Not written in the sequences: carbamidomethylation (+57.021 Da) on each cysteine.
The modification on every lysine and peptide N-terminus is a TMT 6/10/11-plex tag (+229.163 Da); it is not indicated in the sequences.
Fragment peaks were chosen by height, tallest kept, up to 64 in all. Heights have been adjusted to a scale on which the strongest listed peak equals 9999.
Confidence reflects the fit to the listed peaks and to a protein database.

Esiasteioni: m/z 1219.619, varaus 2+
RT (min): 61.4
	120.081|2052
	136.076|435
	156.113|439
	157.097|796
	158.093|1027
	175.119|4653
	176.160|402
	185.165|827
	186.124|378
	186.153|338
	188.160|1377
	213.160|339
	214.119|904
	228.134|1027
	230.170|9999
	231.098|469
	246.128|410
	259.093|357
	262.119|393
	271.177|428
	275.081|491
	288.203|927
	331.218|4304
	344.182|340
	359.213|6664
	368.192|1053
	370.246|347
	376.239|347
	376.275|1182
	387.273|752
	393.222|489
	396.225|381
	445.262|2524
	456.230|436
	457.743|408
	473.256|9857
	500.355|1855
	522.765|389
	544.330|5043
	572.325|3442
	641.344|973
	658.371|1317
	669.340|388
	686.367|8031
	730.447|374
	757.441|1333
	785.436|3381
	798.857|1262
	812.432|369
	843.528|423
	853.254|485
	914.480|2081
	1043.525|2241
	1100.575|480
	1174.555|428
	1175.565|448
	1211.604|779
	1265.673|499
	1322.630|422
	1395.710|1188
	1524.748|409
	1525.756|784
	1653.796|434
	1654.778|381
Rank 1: ENVNVEEMFNCITELVLR
Chance of being right: 99%
Alternatives: none
PTMs: only the fixed ones
Intensity explained: 84%
Cleavages seen: 14 of 17
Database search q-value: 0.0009
Protein: Ras-related protein Rab-35 (Rab35, Q6PHN9)
Location: 153-170
Measured neutral mass: 2437.223 Da
Residues the ladder does not order: F9-C11, T13-E14
Assignments:
120.08	immonium F
158.09	y1-17
175.12	y1
185.17	int. LV-28
186.12	int. NV-28
213.16	int. LV
214.12	int. NV
230.17	cleaved tag
231.10	int. TE
259.09	int. EE
262.12	int. FN
271.18	y2-17
275.08	int. NC
288.20	y2
331.22	a1
344.18	int. ITE
359.21	b1
370.25	y3-17
387.27	y3
445.26	a2
456.23	b2-17
473.26	b2
500.36	y4
544.33	a3
572.33	b3
658.37	a4
669.34	b4-17
686.37	b4
730.45	y6
757.44	a5
785.44	b5
843.53	y7
914.48	b6
1043.53	b7
1100.58	y9-17
1174.56	b8
1175.57	b8 iso1
1395.71	y11
1524.75	y12
1653.80	y13

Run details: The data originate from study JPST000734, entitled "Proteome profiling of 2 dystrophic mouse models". Species sampled: Mus musculus. Recorded for this sample: strain: C57BL/6 background; material: tibialis anterior muscle; health: mixed: healthy and Duchenne muscular dystrophy models; time: 80 weeks of age; multiplexed genotypes: wild type, mdx, mdx52 (3 mice each); fraction: IEF fraction 22. Digestion protease: trypsin. Measured on Q Exactive (HCD).